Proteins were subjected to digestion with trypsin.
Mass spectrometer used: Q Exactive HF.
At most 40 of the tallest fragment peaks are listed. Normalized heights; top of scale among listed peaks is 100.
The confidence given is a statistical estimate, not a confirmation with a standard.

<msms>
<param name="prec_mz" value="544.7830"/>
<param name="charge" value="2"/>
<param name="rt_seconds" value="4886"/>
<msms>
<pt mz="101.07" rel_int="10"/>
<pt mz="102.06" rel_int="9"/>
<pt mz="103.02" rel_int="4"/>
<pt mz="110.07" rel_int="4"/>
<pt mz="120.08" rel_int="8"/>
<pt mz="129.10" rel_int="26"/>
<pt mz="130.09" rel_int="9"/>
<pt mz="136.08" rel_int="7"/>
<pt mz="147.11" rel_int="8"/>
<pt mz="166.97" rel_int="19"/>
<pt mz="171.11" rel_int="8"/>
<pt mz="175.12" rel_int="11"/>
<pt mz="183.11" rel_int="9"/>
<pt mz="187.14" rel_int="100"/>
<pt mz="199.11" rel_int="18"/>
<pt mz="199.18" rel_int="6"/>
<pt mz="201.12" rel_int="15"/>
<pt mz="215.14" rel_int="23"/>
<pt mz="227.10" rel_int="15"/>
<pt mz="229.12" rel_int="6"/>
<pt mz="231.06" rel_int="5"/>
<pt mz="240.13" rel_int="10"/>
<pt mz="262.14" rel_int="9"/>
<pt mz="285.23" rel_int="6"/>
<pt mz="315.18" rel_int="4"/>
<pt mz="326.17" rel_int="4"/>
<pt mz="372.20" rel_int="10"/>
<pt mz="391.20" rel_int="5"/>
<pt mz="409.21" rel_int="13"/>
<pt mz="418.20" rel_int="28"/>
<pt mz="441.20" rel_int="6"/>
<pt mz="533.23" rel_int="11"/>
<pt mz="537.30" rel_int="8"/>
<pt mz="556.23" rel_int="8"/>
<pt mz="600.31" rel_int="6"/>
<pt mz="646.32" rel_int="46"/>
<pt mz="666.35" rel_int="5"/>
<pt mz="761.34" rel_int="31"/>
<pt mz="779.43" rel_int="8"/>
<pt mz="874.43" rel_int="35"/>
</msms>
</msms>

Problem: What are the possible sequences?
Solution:
* TLIDLDDQR | 99%

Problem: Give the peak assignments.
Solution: {"y1": 175.12, "y3": 418.20, "y4": 533.23, "y5": 646.32, "y6": 761.34, "y7": 874.43, "b2": 215.14, "a2": 187.14, "ID-CO internal": 201.12, "ID internal": 229.12, "DD internal": 231.06, "immonium Q": 101.07}

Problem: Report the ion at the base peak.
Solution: The ion observed at m/z 187.14 is a2. It represents the first 2 residues (TL), charge 1+, minus CO.

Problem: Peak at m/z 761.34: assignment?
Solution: The m/z 761.34 peak is y6, meaning the last 6 residues (DLDDQR), charge 1+.

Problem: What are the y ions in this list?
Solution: y1, y3, y4, y5, y6 and y7.

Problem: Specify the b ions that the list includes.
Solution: b2.